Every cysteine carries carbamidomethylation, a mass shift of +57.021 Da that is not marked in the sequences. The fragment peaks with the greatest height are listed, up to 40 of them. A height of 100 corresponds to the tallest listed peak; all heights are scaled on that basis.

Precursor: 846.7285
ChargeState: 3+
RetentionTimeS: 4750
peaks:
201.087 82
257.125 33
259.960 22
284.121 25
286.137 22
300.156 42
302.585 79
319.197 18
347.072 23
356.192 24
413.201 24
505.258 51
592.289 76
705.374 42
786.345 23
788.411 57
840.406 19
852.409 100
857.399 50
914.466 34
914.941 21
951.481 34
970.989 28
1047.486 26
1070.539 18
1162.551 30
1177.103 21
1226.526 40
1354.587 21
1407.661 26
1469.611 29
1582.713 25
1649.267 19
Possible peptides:
* AEVSDVANAVLDGADCVM(ox)LSGETAK: 0.99
Share of listed intensity explained: 65% | Bonds covered: 14 of 24
Labelled peaks: y3+ 319.20 | y5+ 505.26 | y6+ 592.29 | y7+ 705.37 | y8+ 852.41 | y9+ 951.48 | y11+ 1226.53 | y13+ 1354.59 | y14+ 1469.61 | y15+ 1582.71 | b2+ 201.09 | b3+ 300.16 | b8+ 786.35 | b9+ 857.40 | y8-CH4SO+ 788.41 | int. ANA 257.13 | int. DVA 286.14 | int. VANA 356.19

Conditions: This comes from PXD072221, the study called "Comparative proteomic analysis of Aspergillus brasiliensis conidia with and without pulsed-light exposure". Material from Aspergillus brasiliensis CBS 101740 was analysed. Shotgun proteomics compared Aspergillus brasiliensis conidia exposed to a high-fluence pulsed-light treatment (xenon lamp) with untreated conidia, to assess molecular alterations such as oxidative damage. Four biological replicates per condition, label-free. Conditions of this sample: strain: CBS 101740; material: conidia; treatment: untreated control; dose: 0 J/cm2. Proteins were proteolysed with trypsin. The instrument used was Q Exactive HF.